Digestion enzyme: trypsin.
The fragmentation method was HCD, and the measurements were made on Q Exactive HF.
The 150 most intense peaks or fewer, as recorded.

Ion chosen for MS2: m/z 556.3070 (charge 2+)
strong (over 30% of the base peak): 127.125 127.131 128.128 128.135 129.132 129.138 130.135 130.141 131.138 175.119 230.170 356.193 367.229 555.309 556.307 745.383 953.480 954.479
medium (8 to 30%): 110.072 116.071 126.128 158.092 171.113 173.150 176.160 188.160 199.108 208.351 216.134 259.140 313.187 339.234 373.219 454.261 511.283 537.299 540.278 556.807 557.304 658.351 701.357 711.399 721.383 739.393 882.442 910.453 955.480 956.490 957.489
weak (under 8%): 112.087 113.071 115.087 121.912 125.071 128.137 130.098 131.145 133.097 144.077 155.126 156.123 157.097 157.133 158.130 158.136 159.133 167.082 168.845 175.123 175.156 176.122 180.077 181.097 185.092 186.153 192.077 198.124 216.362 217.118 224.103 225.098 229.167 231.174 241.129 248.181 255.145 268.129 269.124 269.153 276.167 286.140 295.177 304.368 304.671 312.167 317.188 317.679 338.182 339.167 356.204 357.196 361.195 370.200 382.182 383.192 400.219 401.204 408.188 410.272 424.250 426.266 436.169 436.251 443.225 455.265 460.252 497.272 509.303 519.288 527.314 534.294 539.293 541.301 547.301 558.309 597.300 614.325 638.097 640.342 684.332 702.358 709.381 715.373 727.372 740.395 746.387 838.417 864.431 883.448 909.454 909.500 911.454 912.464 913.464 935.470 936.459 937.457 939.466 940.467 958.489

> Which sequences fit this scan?
(tmt)-HSTPSPTR (prob. 85%)

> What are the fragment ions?
110.072 immonium H, 112.087 immonium R-NH3, 126.128 reporter ion, 127.125 reporter ion, 127.131 reporter ion, 128.128 reporter ion, 128.135 reporter ion, 128.137 reporter ion, 129.132 reporter ion, 129.138 reporter ion, 130.135 reporter ion, 130.141 reporter ion, 131.138 reporter ion, 131.145 reporter ion, 158.092 y1-NH3, 175.119 y1, 176.122 y1 iso1, 230.170 cleaved tag, 231.174 cleaved tag iso1, 259.140 y2-NH3, 268.129 internal-STP-H2O, 276.167 y2, 286.140 internal-STP, 317.679 b4-H2O++, 339.234 a1, 356.193 y3-NH3, 357.196 y3-NH3 iso1, 361.195 b5-H2O++, 367.229 b1, 370.200 b5++, 373.219 y3, 383.192 internal-TPSP, 426.266 a2, 436.251 b2-H2O, 443.225 y4-NH3, 454.261 b2, 455.265 b2 iso1, 460.252 y4, 527.314 a3, 537.299 b3-H2O, 539.293 y5-H2O, 540.278 y5-NH3, 547.301 precursor-H2O++, 556.307 precursor++, 556.807 precursor++ iso1, 640.342 y6-H2O, 658.351 y6, 711.399 a5, 721.383 b5-H2O, 727.372 y7-H2O, 739.393 b5, 740.395 b5 iso1, 745.383 y7, 746.387 y7 iso1

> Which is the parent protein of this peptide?
E3 SUMO-protein ligase RanBP2 (RANBP2, P49792), residues 777 to 784.

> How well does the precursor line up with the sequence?
The error is +0.9 ppm, given a calculated m/z of 556.3065.